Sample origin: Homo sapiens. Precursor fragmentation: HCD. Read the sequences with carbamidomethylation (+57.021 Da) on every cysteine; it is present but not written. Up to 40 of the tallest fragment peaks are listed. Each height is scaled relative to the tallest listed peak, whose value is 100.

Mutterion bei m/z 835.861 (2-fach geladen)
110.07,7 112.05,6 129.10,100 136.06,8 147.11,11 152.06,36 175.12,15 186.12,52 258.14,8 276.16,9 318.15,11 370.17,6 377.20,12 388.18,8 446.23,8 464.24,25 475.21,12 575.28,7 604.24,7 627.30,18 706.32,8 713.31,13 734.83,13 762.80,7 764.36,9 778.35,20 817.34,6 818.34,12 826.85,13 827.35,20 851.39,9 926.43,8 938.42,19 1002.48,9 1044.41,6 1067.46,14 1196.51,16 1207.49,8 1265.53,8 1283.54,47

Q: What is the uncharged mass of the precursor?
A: 1669.707 Da, i.e. (m/z − 1.00728) × 2.

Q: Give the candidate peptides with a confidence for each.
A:
#1 DSGKSEESSHYSTEK (0.99)

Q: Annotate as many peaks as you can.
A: 129.10 -> y1-H2O, 186.12 -> internal GK, 1283.54 -> y11, 464.24 -> y4, 778.35 -> y14²⁺, 827.35 -> p-NH3²⁺, 938.42 -> y8, 627.30 -> y5, 1196.51 -> y10, 1067.46 -> y9, 826.85 -> p-H2O²⁺, 734.83 -> y13²⁺, 377.20 -> y3, 475.21 -> b5, 147.11 -> y1, 764.36 -> y6, 851.39 -> y7, 276.16 -> y2, 258.14 -> y2-H2O, 1207.49 -> b11, 1265.53 -> y11-H2O, 706.32 -> y12²⁺, 388.18 -> b4, 762.80 -> b14²⁺, 110.07 -> immonium H, 604.24 -> b11²⁺, 370.17 -> b4-H2O, 1044.41 -> b10